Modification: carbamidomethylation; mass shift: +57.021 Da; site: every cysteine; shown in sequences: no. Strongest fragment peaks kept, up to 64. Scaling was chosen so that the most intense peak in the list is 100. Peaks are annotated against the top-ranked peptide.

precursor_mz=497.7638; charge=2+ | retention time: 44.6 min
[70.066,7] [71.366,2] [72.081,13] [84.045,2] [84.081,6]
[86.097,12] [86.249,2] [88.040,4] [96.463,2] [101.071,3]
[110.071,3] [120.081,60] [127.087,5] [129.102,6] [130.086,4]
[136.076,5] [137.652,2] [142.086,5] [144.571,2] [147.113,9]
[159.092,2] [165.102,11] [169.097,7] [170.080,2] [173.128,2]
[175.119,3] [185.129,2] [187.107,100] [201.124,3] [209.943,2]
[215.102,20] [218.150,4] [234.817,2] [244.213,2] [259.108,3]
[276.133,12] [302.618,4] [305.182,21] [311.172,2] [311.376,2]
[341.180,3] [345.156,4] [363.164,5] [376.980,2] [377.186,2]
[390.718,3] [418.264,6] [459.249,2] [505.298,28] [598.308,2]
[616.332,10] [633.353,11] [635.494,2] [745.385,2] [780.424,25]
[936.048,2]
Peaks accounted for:
147.113 → y1
218.150 → y2
305.182 → y3
418.264 → y4
505.298 → y5
633.353 → y6
780.424 → y7
390.718 → y7++
215.102 → b2
129.102 → y1-H2O
130.086 → y1-NH3
201.124 → y2-NH3
616.332 → y6-NH3
88.040 → a1
187.107 → a2
276.133 → int FQ
345.156 → int FQS-H2O
363.164 → int FQS
72.081 → imm. V
84.045 → imm. Q-NH3
84.081 → imm. K-NH3
86.097 → imm. L/I
101.071 → imm. Q
120.081 → imm. F
Top candidate: DVFQSISAK - 0.99
Mods: none | Precursor error: -0.1 ppm | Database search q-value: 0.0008 | Protein: 6-phosphogluconate dehydrogenase, decarboxylating (ASPBRDRAFT_70964, A0A1L9V0W5) | Position in protein: 175-183

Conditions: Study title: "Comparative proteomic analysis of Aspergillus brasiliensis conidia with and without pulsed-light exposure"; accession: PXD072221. In terms of species, the sample is from Aspergillus brasiliensis CBS 101740. Recorded for this sample: strain: CBS 101740; material: conidia; treatment: pulsed light; dose: 1.24 J/cm2. The enzyme used for digestion was trypsin. Source instrument: Q Exactive HF.